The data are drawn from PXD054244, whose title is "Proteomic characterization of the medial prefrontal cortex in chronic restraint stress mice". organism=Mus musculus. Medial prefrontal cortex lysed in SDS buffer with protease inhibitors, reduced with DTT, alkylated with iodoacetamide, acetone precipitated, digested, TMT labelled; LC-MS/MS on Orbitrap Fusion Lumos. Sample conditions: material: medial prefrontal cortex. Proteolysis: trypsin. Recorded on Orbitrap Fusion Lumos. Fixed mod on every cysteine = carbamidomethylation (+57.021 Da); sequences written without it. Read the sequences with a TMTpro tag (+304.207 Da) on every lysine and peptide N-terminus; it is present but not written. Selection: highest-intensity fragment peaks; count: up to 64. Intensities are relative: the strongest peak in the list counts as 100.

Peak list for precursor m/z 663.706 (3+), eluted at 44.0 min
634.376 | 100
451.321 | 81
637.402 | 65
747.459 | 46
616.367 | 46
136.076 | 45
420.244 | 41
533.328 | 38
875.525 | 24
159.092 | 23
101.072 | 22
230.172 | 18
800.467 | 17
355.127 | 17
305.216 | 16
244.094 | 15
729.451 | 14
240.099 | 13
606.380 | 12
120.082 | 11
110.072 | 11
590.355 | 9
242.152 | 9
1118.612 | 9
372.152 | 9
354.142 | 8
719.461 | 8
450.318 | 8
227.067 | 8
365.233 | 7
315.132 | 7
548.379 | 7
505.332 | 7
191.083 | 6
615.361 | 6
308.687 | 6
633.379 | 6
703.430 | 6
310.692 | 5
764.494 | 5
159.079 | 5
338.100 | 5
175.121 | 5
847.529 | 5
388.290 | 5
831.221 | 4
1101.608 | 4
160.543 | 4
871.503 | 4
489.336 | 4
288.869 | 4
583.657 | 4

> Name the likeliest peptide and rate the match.
#1 DITLQQDAYWK (prob. 0.99)

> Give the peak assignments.
451.321 [y1] | 637.402 [y2] | 800.467 [y3] | 871.503 [y4] | 420.244 [b1] | 533.328 [b2] | 634.376 [b3] | 747.459 [b4] | 875.525 [b5] | 1118.612 [b7] | 310.692 [y2-NH3++] | 616.367 [b3-H2O] | 729.451 [b4-H2O] | 505.332 [a2] | 606.380 [a3] | 719.461 [a4] | 847.529 [a5] | 242.152 [int LQ] | 244.094 [int QD] | 315.132 [int QDA] | 372.152 [int QQD] | 101.072 [immonium Q] | 136.076 [immonium Y] | 159.092 [immonium W] | 305.216 [whole tag]